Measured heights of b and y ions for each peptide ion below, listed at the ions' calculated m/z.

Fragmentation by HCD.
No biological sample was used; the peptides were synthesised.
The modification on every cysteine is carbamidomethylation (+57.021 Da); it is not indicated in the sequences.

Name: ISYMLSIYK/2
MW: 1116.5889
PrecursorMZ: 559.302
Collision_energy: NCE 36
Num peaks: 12
147.113 47 y1
201.123 64 b2
310.176 100 y2
364.187 14 b3
423.260 31 y3
495.227 33 b4
510.292 65 y4
608.311 3 b5
623.376 64 y5
754.417 62 y6
917.480 43 y7
1004.512 71 y8

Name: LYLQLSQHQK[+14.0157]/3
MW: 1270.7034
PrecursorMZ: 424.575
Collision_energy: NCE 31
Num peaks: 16
161.128 13 y1
277.155 29 b2
289.187 21 y2
321.172 7 y5++
377.714 11 y6++
390.239 1 b3
426.246 27 y3
441.743 6 y7++
498.285 18 y8++
518.297 1 b4
554.305 11 y4
579.817 6 y9++
641.337 73 y5
754.421 100 y6
882.479 27 y7
995.563 2 y8

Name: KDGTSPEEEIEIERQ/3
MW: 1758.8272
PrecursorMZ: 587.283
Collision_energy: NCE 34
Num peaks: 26
147.076 17 y1
244.129 7 b2
273.156 3 y4++
293.645 2 b6++
301.151 1 b3
303.178 19 y2
358.167 2 b7++
394.219 1 y6++
402.198 2 b4
422.688 1 b8++
432.220 34 y3
487.209 4 b9++
489.230 23 b5
545.304 61 y4
586.283 2 b6
674.347 100 y5
715.326 26 b7
787.431 35 y6
807.386 3 b14++
844.368 21 b8
916.473 10 y7
973.411 45 b9
1045.516 5 y8
1086.495 6 b10
1174.559 1 y9
1215.538 3 b11

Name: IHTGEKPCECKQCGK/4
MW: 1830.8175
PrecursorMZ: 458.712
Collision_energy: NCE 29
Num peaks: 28
147.113 4 y1
204.134 4 y2
246.615 2 y4++
251.150 44 b2
310.663 1 y5++
352.198 4 b3
364.165 10 y3
389.497 13 y9+++
390.678 15 y6++
432.195 3 y10+++
492.223 8 y4
494.216 15 y12+++
526.745 2 b9++
527.899 100 y13+++
535.215 4 y8++
538.262 7 b5
562.578 6 b14+++
573.585 33 y14+++
583.741 50 y9++
606.760 2 b10++
620.318 3 y5
647.789 8 y10++
712.310 5 y11++
740.821 17 y12++
780.349 3 y6
791.345 5 y13++
909.392 3 y7
1166.475 3 y9

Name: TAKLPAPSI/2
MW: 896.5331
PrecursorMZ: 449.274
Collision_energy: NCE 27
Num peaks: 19
132.102 21 y1
173.092 16 b2
219.134 13 y2
256.166 3 b5++
291.684 3 b6++
301.187 9 b3
316.187 75 y3
340.211 23 b7++
383.727 5 b8++
387.224 4 y4
414.271 33 b4
484.277 16 y5
511.324 8 b5
582.361 100 b6
597.361 5 y6
679.414 2 b7
725.456 32 y7
766.446 19 b8
796.493 7 y8

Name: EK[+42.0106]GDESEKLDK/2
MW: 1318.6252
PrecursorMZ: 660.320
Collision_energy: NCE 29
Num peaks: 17
147.113 21 y1
262.140 33 y2
300.155 26 b2
357.177 2 b3
375.224 18 y3
424.722 1 y7++
472.204 1 b4
503.319 17 y4
510.746 13 y9++
595.799 31 y10++
632.361 6 y5
719.393 23 y6
848.436 24 y7
963.463 12 y8
1020.484 100 y9
1058.500 5 b9
1173.527 11 b10